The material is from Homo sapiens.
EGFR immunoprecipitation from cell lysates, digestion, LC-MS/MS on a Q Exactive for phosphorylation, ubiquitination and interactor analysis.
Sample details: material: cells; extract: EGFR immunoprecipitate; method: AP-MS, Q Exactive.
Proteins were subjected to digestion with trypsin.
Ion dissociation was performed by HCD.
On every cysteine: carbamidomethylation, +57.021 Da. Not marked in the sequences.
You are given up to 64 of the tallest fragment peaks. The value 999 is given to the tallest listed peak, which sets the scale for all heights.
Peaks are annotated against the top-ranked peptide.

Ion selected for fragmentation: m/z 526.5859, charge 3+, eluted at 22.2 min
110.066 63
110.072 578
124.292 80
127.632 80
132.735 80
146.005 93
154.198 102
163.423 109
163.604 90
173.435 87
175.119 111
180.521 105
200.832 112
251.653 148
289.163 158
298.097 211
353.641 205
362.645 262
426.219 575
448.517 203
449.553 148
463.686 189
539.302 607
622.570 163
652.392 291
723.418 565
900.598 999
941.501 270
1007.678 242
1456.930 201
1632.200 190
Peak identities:
y4 539.302
imm. H 110.072
y3 426.219
y6 723.418
y5 652.392
y8 941.501
b6 2+ 362.645
b2 298.097
b6-H2O 2+ 353.641
b8 2+ 463.686
y2 289.163
y1 175.119
Sequences that fit:
- CHTTHSMALIHNR, secure
Error: +0.5 ppm; Cleavages seen: 9 of 12; Organism: Homo sapiens; Precursor neutral mass: 1576.736 Da; Stretches of unproven order: C1-H2, T3-H5